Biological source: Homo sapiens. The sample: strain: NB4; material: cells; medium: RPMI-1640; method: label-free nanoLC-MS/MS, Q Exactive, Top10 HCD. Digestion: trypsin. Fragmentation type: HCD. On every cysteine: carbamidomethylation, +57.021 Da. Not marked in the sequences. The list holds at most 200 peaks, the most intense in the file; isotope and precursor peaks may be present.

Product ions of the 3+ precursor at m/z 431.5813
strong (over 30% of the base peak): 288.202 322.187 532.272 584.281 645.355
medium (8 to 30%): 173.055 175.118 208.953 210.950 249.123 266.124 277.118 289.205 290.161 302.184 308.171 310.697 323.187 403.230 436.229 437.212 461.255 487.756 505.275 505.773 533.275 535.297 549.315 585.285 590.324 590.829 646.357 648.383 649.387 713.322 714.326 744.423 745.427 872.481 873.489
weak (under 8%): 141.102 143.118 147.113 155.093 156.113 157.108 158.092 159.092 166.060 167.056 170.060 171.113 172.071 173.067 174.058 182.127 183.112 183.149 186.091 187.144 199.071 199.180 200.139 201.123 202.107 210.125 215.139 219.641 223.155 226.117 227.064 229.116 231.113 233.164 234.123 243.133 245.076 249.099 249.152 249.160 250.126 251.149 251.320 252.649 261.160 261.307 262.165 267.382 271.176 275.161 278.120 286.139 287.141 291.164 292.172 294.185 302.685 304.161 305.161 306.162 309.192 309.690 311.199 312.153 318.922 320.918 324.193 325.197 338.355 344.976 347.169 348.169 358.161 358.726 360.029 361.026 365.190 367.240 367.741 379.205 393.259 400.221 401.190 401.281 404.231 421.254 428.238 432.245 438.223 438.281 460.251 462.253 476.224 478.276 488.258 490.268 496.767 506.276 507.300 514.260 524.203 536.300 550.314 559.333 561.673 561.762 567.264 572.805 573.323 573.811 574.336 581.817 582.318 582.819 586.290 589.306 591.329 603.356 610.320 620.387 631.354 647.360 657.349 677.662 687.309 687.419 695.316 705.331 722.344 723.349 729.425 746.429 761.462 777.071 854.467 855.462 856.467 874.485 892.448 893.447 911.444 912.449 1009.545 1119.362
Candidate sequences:
- LGLHQVLQ[Deamidated]DLR | near certain, 99%
PTMs: deamidation on Q8 | Molecular formula: C57H97N17O17 | Error: -2.1 ppm | Protein match: Protein diaphanous homolog 1 (DIAPH1, O60610) | Protein positions: 341-351 | Species: Homo sapiens
Labelled peaks: 143.118 (a2), 157.108 (y1-H2O), 158.092 (y1-NH3), 171.113 (b2), 175.118 (y1), 201.123 (internal DL-CO), 215.139 (internal LQ[Deamidated]-CO), 223.155 (internal LH-CO), 229.116 (internal DL), 243.133 (internal LQ[Deamidated]), 245.076 (internal Q[Deamidated]D), 251.149 (internal LH), 266.124 (internal HQ), 271.176 (y2-NH3), 275.161 (b5²⁺), 288.202 (y2), 289.205 (y2+i), 308.171 (internal GLH), 358.161 (internal LQ[Deamidated]D), 365.190 (internal HQV), 379.205 (internal LHQ), 393.259 (a4), 403.230 (y3), 404.231 (y3+i), 421.254 (b4), 436.229 (internal GLHQ), 478.276 (internal LHQV), 505.275 (y8²⁺), 505.773 (y8²⁺+i), 506.276 (y8²⁺+2i), 514.260 (y4-H2O), 532.272 (y4), 533.275 (y4+i), 549.315 (b5), 550.314 (b5+i), 581.817 (y10-NH3²⁺), 582.318 (y10-NH3²⁺+i), 582.819 (y10-NH3²⁺+2i), 590.324 (y10²⁺), 590.829 (y10²⁺+i), 591.329 (y10²⁺+2i), 620.387 (a6), 631.354 (b6-NH3), 645.355 (y5), 646.357 (y5+i), 647.360 (y5+2i), 648.383 (b6), 649.387 (b6+i), 744.423 (y6), 745.427 (y6+i), 746.429 (y6+2i), 761.462 (b7), 854.467 (y7-H2O), 855.462 (y7-NH3), 856.467 (y7-NH3+i), 872.481 (y7), 873.489 (y7+i), 874.485 (y7+2i), 1009.545 (y8)